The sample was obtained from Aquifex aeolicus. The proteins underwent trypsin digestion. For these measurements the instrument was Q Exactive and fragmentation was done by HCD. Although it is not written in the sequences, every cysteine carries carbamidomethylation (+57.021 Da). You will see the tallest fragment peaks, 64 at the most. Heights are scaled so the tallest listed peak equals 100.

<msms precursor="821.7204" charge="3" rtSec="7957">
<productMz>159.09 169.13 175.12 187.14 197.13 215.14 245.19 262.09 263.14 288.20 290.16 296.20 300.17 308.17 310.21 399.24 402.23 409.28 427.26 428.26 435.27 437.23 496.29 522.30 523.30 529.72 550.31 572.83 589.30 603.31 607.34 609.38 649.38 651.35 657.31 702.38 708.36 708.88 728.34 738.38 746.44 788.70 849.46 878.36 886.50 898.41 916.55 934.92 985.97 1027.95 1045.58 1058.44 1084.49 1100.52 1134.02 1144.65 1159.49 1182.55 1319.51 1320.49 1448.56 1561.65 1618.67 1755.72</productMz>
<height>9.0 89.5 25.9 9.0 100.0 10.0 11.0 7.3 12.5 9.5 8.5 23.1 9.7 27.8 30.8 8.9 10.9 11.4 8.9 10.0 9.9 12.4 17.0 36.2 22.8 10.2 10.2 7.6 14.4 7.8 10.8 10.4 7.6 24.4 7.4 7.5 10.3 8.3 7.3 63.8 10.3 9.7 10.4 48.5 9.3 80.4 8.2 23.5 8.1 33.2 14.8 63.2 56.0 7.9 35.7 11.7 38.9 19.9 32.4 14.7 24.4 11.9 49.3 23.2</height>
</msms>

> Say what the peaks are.
197.13 -> b(2)+, 169.13 -> a(2)+, 898.41 -> y(7)+, 738.38 -> y(6)+, 1058.44 -> y(8)+, 1084.49 -> y(17)++, 1618.67 -> y(13)+, 878.36 -> y(14)++, 1159.49 -> y(9)+, 522.30 -> y(4)+, 1134.02 -> y(18)++, 1027.95 -> y(16)++, 1319.51 -> y(10)+, 310.21 -> internal PVL, 308.17 -> internal IHG, 175.12 -> y(1)+, 651.35 -> y(5)+, 1448.56 -> y(11)+, 1755.72 -> y(14)+, 296.20 -> b(3)+, 1182.55 -> y(19)++, 496.29 -> internal PVLW, 1561.65 -> y(12)+, 1144.65 -> b(10)+, 409.28 -> b(4)+, 609.38 -> internal PVLWI, 746.44 -> internal PVLWIH, 550.31 -> internal LWIH, 529.72 -> y(8)++, 435.27 -> y(3)+, 788.70 -> y(19)+++, 300.17 -> internal LW, 288.20 -> y(2)+, 159.09 -> imm(W), 399.24 -> internal VLW, 572.83 -> b(10)++, 262.09 -> internal CT

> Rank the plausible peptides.
VPVLWIHGLECTCCSESFIR
ID confidence: 0.90